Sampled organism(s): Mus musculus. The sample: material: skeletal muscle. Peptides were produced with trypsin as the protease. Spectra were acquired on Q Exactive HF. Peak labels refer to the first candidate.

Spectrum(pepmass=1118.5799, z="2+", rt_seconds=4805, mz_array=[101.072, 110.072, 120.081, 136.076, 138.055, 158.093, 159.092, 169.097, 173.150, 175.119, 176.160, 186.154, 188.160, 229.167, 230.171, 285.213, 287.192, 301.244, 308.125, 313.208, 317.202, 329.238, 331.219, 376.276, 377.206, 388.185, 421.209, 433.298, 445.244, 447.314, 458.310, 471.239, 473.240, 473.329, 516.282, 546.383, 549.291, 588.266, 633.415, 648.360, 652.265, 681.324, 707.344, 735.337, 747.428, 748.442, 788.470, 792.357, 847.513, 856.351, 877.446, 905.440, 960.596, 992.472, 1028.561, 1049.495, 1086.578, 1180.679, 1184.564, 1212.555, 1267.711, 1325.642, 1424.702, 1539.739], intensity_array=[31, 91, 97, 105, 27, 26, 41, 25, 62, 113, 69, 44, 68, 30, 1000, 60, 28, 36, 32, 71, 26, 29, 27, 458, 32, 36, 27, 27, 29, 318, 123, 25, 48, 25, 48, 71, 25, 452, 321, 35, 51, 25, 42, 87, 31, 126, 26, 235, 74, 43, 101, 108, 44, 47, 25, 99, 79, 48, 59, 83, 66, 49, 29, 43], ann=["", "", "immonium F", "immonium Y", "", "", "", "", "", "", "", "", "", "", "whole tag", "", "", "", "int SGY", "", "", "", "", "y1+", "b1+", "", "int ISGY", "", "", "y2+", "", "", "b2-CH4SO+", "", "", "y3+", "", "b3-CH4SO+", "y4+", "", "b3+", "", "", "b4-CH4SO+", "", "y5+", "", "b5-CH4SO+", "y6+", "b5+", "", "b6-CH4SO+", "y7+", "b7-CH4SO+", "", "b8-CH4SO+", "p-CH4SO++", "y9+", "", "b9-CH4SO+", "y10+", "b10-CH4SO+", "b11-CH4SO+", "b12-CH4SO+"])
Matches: {"[+229.1629]-M[+15.9949]C[+57.0215]DFGISGYLVDSVAK[+229.1629]": "high"}
Modified residues: a TMT 6/10/11-plex tag on the N-terminus, oxidation on M1, carbamidomethylation on C2 and a TMT 6/10/11-plex tag on K16; Calculated monoisotopic mass: 2235.1321 Da; Precursor error: +5.9 ppm; Matched intensity: 73%; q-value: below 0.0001; Residues whose order the peaks leave open: C2-D3, F4-G5, G8-Y9